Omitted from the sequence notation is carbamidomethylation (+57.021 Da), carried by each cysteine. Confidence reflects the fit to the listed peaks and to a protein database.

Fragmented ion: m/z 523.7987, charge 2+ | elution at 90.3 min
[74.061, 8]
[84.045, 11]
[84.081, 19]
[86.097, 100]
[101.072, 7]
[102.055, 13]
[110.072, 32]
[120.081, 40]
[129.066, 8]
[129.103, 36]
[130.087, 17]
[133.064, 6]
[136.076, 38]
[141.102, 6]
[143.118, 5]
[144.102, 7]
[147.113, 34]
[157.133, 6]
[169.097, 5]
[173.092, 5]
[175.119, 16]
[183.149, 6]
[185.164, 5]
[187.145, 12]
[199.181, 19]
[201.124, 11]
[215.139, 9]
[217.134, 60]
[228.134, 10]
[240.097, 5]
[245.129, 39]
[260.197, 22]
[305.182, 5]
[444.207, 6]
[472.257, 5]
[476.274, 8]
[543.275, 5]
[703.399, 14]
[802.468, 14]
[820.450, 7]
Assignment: PFVGAVTDIK, probability 99%
Formula: C49H79N11O14
Calculated monoisotopic mass: 1045.5808 Da
Bond coverage: 6 of 9
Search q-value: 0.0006
Taxon: Caenorhabditis elegans
Precursor neutral mass: 1045.583 Da
Stretches of unproven order: P1-F2, G4-A5, T7-D8
Explained peaks:
147.113  y1+ +K
260.197  y2+ +I
476.274  y4+ +TD
703.399  y7+ +GAV
802.468  y8+ +V
245.129  b2+ +PF
472.257  b5+ +VGA
129.103  y1-H2O+
130.087  y1-NH3+
217.134  a2+
101.072  int(GA-CO)
129.066  int(GA)
201.124  int(VT)
228.134  int(VGA)
74.061  imm T
84.081  imm K-NH3
86.097  imm L/I
120.081  imm F

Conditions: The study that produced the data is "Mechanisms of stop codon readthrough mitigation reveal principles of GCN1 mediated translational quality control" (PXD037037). Species in the dataset: Caenorhabditis elegans and Homo sapiens. The digesting enzyme was trypsin. MS2 spectra: HCD, acquired on Q Exactive HF.